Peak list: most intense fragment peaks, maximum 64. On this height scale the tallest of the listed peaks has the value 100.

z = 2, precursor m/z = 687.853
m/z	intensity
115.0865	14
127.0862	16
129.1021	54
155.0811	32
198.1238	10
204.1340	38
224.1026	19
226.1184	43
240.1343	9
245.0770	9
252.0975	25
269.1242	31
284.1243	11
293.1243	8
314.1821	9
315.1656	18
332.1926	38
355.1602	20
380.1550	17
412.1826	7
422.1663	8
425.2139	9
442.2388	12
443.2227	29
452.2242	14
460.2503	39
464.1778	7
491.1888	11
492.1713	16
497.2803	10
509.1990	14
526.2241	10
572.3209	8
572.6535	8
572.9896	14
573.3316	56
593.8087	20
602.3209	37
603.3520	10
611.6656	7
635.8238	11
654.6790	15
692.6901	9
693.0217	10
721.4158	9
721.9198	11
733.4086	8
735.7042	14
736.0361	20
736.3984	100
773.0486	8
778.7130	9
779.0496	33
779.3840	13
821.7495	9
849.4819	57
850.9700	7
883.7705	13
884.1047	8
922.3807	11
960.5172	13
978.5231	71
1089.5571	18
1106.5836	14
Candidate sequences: {"NGPQEIYIQQGK": "very strong"}
Mods: none
Molecular formula: C60H95N17O20
Intensity explained: 67%
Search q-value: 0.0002
Protein: Glycinin G1 (GY1, P04776)
Protein positions: 86-97
Taxon: Glycine max
Neutral mass: 1373.691 Da
Cleavage: one end was not made by the enzyme
Fragment assignments:
mz,ion
127.0862,internal GP-CO
129.1021,y1-H2O
155.0811,internal GP
198.1238,internal PQ-CO
204.1340,y2
226.1184,internal PQ
252.0975,b3-NH3
269.1242,b3
314.1821,y3-H2O
315.1656,y3-NH3
332.1926,y3
355.1602,internal PQE
380.1550,b4-NH3
412.1826,internal GPQE
442.2388,y4-H2O
443.2227,y4-NH3
460.2503,y4
509.1990,b5-NH3
526.2241,b5
573.3316,y5
593.8087,y10-NH3(2+)
602.3209,y10(2+)
736.3984,y6
849.4819,y7
960.5172,y8-H2O
978.5231,y8
1089.5571,y9-NH3
1106.5836,y9

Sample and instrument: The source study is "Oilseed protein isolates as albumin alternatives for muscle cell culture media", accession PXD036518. Digest: trypsin. Fragmentation: HCD; instrument: Orbitrap Exploris 480.